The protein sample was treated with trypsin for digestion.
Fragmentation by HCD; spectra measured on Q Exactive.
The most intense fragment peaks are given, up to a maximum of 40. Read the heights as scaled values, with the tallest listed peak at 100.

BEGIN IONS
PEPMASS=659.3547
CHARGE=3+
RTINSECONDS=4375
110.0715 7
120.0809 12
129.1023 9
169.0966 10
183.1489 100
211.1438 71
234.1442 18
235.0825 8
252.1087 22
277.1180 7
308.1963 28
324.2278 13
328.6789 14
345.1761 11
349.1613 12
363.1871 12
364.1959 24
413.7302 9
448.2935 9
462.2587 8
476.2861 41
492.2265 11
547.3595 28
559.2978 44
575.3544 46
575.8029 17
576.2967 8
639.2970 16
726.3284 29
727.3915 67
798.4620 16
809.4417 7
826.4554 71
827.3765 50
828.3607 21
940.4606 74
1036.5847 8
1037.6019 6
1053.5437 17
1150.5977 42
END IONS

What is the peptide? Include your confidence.
NHPPLPAVPIITSFEESK
ID confidence: 99%

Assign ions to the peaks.
234.1442: y2+, 363.1871: y3+, 492.2265: y4+, 639.2970: y5+, 726.3284: y6+, 827.3765: y7+, 940.4606: y8+, 1053.5437: y9+, 1150.5977: y10+, 575.8029: y10++, 252.1087: b2+, 349.1613: b3+, 559.2978: b5+, 328.6789: b6++, 727.3915: b7+, 364.1959: b7++, 826.4554: b8+, 413.7302: b8++, 462.2587: b9++, 1036.5847: b10+, 129.1023: y1-H2O+, 345.1761: y3-H2O+, 235.0825: b2-NH3+, 798.4620: a8+, 169.0966: internal PA, 183.1489: internal PL-CO, 211.1438: internal PL, 277.1180: internal FE, 308.1963: internal PPL, 324.2278: internal PII, 476.2861: internal PPLPA, 575.3544: internal PPLPAV, 110.0715: immonium H, 120.0809: immonium F